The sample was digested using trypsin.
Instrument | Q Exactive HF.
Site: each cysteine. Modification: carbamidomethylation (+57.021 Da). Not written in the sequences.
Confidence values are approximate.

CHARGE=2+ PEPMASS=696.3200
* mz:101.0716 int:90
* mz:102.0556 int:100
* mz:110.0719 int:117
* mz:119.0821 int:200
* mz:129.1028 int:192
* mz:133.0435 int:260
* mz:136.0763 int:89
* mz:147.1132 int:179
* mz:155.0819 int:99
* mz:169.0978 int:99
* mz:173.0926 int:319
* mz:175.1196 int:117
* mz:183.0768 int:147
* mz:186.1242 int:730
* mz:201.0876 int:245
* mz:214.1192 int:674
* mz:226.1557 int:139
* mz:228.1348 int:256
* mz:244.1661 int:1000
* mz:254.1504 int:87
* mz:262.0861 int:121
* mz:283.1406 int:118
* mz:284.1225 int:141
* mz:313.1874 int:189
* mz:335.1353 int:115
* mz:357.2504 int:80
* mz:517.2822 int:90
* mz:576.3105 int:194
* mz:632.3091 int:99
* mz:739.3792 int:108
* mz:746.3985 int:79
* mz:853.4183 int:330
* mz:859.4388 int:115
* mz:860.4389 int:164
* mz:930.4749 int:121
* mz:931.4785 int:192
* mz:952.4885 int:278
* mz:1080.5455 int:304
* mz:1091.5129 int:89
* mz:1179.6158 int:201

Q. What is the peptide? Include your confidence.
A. EATCANLDCIPK
Estimated probability: 0.99

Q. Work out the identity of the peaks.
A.
mz,ion
102.0556,a1
129.1028,y1-H2O
133.0435,immonium C(cam)
147.1132,y1
173.0926,a2
183.0768,b2-H2O
201.0876,b2
226.1557,y2-H2O
244.1661,y2
284.1225,b3-H2O
357.2504,y3
517.2822,y4
632.3091,y5
859.4388,y7
930.4749,y8

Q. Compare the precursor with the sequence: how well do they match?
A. The calculated m/z comes out at 696.3183, for an error of +2.4 ppm.

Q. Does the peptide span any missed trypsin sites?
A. Zero.

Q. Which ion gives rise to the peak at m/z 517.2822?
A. The peak at m/z 517.2822 is y4: the last 4 residues (CIPK), charge 1+.